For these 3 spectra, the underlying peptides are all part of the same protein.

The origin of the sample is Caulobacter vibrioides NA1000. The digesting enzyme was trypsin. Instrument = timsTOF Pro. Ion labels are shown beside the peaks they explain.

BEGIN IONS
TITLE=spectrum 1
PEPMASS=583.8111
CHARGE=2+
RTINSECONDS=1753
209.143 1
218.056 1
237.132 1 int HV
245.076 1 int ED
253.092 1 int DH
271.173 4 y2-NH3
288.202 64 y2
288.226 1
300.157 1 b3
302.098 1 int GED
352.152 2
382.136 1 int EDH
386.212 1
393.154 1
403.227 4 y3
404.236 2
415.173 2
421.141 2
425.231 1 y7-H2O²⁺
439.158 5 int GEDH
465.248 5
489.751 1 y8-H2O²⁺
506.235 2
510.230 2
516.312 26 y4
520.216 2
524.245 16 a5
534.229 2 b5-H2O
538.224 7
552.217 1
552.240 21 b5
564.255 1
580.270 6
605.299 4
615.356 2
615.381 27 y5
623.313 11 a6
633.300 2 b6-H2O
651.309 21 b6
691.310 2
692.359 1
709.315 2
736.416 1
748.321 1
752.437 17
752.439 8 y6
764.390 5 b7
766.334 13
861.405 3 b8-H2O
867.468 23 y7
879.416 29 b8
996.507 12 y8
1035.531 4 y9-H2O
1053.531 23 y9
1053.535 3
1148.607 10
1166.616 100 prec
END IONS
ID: LGEDHVLDIR - very high

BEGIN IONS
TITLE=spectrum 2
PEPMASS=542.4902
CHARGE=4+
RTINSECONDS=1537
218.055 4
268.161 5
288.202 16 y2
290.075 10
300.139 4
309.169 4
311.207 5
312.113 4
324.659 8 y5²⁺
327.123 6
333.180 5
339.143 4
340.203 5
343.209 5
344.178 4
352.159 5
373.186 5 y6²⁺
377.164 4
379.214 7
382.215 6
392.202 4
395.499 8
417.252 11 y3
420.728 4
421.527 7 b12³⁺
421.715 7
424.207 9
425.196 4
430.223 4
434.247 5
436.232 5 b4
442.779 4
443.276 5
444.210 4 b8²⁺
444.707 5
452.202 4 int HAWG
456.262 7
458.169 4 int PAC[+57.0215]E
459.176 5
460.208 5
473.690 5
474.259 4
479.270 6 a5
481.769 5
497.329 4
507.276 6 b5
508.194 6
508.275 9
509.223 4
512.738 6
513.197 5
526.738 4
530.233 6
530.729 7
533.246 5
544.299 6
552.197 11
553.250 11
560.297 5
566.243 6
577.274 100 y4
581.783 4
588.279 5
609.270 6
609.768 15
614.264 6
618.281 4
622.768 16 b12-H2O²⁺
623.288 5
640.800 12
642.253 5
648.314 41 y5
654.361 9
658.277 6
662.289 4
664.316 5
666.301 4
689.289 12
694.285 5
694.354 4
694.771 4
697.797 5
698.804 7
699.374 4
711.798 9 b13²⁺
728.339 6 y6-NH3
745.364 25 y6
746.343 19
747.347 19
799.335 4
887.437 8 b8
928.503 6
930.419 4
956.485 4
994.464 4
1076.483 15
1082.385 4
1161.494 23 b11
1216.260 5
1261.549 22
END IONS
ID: GQLHAWGHGC[+57.0215]GTC[+57.0215]PAC[+57.0215]ELR - very high

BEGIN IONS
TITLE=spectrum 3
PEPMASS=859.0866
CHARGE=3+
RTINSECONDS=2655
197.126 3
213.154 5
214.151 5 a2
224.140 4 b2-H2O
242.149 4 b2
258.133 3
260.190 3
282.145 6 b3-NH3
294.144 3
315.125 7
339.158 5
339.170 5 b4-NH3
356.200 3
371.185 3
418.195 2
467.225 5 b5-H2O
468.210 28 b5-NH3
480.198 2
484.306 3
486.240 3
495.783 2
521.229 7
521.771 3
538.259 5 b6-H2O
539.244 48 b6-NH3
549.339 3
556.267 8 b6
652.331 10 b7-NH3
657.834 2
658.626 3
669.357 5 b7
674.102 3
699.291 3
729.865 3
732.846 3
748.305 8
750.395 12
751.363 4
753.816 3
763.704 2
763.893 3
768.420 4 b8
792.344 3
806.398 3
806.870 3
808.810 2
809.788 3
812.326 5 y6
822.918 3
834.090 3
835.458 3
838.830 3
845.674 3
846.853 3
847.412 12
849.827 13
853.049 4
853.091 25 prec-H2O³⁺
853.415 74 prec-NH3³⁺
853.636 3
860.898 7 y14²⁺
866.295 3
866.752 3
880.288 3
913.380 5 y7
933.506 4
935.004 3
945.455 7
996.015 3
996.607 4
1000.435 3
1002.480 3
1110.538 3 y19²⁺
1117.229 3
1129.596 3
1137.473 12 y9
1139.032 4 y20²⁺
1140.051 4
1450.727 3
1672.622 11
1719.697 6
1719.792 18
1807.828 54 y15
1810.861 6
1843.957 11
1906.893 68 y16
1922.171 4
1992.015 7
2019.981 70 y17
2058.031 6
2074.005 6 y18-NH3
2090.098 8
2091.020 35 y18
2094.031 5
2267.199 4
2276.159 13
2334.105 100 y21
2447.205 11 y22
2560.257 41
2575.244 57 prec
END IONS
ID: QLGGEALVSLIVEESHTC[+57.0215]YQGER - very high

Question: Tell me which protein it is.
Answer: 7-cyano-7-deazaguanine synthase (queC, B8H3X3).

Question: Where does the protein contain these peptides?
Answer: LGEDHVLDIR (69-78), QLGGEALVSLIVEESHTCYQGER (184-206), GQLHAWGHGCGTCPACELR (207-225).

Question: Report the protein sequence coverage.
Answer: Out of 242 residues, 52; that is 21%.